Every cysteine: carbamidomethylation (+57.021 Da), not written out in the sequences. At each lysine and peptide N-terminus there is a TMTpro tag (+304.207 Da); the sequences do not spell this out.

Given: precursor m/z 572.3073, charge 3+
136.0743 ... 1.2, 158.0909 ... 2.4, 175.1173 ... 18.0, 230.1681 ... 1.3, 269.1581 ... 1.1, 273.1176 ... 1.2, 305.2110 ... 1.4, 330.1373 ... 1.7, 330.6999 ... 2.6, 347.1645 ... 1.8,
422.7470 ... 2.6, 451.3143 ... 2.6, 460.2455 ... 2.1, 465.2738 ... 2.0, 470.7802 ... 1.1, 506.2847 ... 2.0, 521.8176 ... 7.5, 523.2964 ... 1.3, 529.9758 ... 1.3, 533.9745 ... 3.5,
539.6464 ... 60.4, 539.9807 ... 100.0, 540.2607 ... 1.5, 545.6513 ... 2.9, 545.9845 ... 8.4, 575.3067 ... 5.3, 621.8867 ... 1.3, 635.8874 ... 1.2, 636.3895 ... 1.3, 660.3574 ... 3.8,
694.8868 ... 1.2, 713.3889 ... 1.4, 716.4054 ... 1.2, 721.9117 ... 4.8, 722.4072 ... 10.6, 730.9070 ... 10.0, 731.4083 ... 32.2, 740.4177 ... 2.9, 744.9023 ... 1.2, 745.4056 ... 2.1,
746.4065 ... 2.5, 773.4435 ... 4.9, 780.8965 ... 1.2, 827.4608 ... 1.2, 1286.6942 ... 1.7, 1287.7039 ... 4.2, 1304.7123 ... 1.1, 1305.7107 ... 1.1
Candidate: SNS(+79.97)LRLSLIGDR - probable
Share of listed intensity explained: 68%
Bond coverage: 9 of 11
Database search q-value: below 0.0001
Neutral mass: 1713.900 Da
Residues the ladder does not order: S1-N2, S7-L8
Annotated peaks: prec-H3PO4^3+ isotope (539.9807), prec-H3PO4^3+ (539.6464), y1 (175.1173), y9^2+ (521.8176), b3-H3PO4 (575.3067), y7 (773.4435), b11-H3PO4^2+ (721.9117), y6 (660.3574), b5-H3PO4^2+ (422.7470), y1-NH3 (158.0909), y4 (460.2455), b2 (506.2847), y8^2+ (465.2738), y3 (347.1645), y3-NH3 (330.1373), whole tag (305.2110), b10^2+ (713.3889), b9-H3PO4^2+ isotope (636.3895), y2-NH3 (273.1176), b9-H3PO4^2+ (635.8874)

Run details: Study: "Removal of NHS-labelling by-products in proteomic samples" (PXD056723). Organisms in this study: Homo sapiens and Bos taurus. Sample conditions: strain: Expi293; material: cell line tryptic peptides; treatment: pooled quench conditions; extract: phosphopeptide enriched (Zr IMAC); pooled channels: Tris, hydroxylamine, methylamine quench. Digestion was done with trypsin. Fragment spectra were generated by HCD and measured on Orbitrap Ascend.